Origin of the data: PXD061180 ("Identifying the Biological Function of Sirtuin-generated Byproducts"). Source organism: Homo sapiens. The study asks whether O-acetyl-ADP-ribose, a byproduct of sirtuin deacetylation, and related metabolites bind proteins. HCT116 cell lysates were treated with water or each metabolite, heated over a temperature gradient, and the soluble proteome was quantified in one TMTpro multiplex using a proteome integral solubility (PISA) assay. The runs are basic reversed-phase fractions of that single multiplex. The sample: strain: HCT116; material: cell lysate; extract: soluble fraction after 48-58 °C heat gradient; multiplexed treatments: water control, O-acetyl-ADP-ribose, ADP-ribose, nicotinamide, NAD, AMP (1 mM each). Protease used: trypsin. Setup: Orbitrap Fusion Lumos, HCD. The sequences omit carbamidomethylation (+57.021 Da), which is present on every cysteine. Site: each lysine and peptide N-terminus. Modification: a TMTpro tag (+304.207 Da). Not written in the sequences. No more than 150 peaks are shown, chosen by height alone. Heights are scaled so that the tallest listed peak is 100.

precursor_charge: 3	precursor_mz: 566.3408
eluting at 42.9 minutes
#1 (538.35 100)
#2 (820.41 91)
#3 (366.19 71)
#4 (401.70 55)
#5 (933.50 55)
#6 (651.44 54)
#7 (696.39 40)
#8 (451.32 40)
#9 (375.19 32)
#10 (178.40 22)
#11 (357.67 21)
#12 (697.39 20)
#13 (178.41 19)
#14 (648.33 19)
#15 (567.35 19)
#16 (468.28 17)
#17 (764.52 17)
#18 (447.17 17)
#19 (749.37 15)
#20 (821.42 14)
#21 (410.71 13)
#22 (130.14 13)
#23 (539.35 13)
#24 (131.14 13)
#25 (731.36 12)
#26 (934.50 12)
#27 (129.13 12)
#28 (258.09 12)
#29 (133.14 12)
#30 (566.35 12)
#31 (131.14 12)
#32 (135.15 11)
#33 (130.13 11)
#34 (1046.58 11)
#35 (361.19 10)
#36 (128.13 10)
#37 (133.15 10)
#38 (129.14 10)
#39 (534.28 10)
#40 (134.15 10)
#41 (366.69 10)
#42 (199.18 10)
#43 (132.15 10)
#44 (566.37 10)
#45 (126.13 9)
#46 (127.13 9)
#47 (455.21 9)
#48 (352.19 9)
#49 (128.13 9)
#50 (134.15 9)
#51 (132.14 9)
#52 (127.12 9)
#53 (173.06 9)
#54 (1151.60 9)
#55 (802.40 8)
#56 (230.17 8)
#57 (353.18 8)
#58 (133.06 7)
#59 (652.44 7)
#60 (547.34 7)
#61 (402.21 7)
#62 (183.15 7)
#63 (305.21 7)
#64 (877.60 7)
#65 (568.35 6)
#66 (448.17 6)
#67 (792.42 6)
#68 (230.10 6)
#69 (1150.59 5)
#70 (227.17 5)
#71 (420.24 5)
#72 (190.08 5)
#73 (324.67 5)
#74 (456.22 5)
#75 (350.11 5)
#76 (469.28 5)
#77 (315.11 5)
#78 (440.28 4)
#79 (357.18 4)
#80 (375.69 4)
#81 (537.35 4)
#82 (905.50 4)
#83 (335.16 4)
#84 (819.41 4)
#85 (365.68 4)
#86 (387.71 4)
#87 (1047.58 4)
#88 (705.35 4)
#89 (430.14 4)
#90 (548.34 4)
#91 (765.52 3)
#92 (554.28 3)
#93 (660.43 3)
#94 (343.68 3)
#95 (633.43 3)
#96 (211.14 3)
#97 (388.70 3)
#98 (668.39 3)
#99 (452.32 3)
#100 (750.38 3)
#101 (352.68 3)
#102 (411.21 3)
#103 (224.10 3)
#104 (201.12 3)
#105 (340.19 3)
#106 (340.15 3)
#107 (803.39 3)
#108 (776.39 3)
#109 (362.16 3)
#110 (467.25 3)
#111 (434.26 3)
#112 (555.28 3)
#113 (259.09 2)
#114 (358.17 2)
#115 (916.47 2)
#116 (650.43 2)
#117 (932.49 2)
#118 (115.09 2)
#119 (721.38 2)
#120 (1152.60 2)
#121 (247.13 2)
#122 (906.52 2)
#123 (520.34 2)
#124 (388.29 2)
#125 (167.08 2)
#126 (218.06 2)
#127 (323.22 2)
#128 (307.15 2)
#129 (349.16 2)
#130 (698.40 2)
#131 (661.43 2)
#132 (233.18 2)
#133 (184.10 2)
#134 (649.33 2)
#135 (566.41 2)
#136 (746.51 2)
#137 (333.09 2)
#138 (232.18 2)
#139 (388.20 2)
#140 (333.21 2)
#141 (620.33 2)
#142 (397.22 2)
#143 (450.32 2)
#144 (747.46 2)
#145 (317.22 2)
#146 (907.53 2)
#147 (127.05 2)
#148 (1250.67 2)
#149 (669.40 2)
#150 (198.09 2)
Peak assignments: 451.32 y1 +K, 538.35 y2 +S, 651.44 y3 +L, 764.52 y4 +L, 877.60 y5 +L, 420.24 b1 +D, 534.28 b2 +N, 648.33 b3 +N, 749.37 b4 +T, 820.41 b5 +A, 933.50 b6 +L, 1046.58 b7 +L, 520.34 y2-H2O, 633.43 y3-H2O, 317.22 y3-H2O++, 746.51 y4-H2O, 731.36 b4-H2O, 802.40 b5-H2O, 803.39 b5-NH3, 916.47 b6-NH3, 620.33 a3, 721.38 a4, 792.42 a5, 905.50 a6, 566.35 parent+++, 199.18 int(LL-CO), 201.12 int(LS), 227.17 int(LL), 305.21 cleaved tag, 126.13 reporter ion, 127.12 reporter ion, 127.13 reporter ion, 128.13 reporter ion, 128.13 reporter ion, 129.13 reporter ion, 129.14 reporter ion, 130.13 reporter ion, 130.14 reporter ion, 131.14 reporter ion, 131.14 reporter ion, 132.14 reporter ion, 132.15 reporter ion, 133.14 reporter ion, 133.15 reporter ion, 134.15 reporter ion, 134.15 reporter ion, 135.15 reporter ion, 452.32 y1 isotope, 539.35 y2 isotope, 649.33 b3 isotope, 652.44 y3 isotope, 750.38 b4 isotope, 765.52 y4 isotope, 821.42 b5 isotope, 934.50 b6 isotope, 1047.58 b7 isotope
Hits: {"DNNTALLLSK": "very high, 99%"}
PTMs: only the fixed ones
Elemental formula: C62[13C]14H131N15[15N]4O23
Theoretical neutral mass: 1696.0016 Da
Share of listed intensity explained: 53%
Bonds covered: 9 of 9
From protein: Transcription intermediary factor 1-beta (TRIM28, Q13263)
Protein positions: 356-365
Protein's organism: Homo sapiens
Observed mass: 1696.001 Da
Peptide ends: one end was not made by the enzyme
Residues the ladder does not order: none